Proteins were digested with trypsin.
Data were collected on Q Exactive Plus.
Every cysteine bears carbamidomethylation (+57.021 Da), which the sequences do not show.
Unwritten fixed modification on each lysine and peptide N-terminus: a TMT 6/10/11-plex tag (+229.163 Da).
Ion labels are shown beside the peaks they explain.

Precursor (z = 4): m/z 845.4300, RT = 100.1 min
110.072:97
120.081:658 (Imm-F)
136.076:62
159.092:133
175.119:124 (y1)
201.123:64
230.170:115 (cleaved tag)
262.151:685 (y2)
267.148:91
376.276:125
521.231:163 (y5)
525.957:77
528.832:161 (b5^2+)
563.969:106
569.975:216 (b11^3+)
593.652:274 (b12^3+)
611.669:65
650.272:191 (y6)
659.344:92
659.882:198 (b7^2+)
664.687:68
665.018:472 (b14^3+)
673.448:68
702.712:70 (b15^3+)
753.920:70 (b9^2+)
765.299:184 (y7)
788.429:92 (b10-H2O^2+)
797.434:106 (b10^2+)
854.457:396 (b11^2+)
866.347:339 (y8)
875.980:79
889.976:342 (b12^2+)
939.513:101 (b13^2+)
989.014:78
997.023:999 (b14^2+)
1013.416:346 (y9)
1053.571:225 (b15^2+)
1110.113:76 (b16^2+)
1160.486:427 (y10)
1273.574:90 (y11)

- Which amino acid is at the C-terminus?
  That is arginine (R).

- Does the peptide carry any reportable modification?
  No, nothing to report.

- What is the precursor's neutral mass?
  3377.691 Da = 4 × (m/z − 1.00728).

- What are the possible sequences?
  KRPTDFDTSSNAVDLLFFTDESGDSR
Confidence: 99%
Alternatives: n/a